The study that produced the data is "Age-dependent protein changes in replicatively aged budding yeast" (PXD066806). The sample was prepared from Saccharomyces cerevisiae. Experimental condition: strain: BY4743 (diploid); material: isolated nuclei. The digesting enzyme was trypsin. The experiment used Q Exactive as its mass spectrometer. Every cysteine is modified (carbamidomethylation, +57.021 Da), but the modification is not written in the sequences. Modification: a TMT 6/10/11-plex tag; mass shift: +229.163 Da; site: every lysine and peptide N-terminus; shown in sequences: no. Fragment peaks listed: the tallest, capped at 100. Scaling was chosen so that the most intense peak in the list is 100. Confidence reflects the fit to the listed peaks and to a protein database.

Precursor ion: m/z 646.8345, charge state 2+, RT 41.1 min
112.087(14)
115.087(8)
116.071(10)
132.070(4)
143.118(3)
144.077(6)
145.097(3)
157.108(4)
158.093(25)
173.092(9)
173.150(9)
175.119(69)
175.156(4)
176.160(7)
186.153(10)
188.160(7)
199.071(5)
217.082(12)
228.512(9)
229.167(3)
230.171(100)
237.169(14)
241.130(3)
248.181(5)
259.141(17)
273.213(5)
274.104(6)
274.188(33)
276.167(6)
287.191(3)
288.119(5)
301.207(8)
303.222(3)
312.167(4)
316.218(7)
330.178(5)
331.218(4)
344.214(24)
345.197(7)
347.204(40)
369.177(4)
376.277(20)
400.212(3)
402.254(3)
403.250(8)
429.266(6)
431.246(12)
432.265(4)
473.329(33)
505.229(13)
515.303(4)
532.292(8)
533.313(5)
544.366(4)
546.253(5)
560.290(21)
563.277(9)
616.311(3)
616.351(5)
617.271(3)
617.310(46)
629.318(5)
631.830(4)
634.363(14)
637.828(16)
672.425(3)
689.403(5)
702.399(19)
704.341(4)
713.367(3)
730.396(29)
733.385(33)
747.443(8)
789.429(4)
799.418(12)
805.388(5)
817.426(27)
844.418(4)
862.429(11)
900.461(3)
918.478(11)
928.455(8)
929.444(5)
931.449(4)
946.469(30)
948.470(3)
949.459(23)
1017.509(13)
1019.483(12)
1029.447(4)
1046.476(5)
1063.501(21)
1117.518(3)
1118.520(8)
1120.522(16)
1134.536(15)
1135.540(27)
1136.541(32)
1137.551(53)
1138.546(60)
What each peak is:
m/z 112.087: imm(R-NH3)
m/z 157.108: y1-H2O
m/z 158.093: y1-NH3
m/z 175.119: y1
m/z 230.171: whole tag
m/z 259.141: y2-NH3
m/z 274.104: internal SEG
m/z 276.167: y2
m/z 288.119: internal SEA
m/z 316.218: a1
m/z 330.178: y3-NH3
m/z 344.214: b1
m/z 347.204: y3
m/z 403.250: a2
m/z 431.246: b2
m/z 532.292: a3
m/z 546.253: y5-NH3
m/z 560.290: b3
m/z 563.277: y5
m/z 617.310: b4
m/z 637.828: precursor-H2O++
m/z 702.399: a5
m/z 713.367: b5-NH3
m/z 730.396: b5
m/z 733.385: y7
m/z 789.429: a6
m/z 799.418: b6-H2O
m/z 817.426: b6
m/z 844.418: y8-H2O
m/z 862.429: y8
m/z 918.478: a7
m/z 928.455: b7-H2O
m/z 929.444: b7-NH3
m/z 931.449: y9-H2O
m/z 946.469: b7
m/z 949.459: y9
m/z 1017.509: b8
Leading candidate: NSEGISEATR
Reliability: 99%
PTMs: only the fixed ones | Molecular formula: C49[13C]4H90N15[15N]O21 | Theoretical neutral mass: 1291.6571 Da | Precursor error: -2.0 ppm | Explained intensity: 52% | Bonds covered: 9 of 9 | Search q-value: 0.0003 | From protein: Imitation switch two complex protein 1 (ITC1, P53125) | Observed mass: 1291.654 Da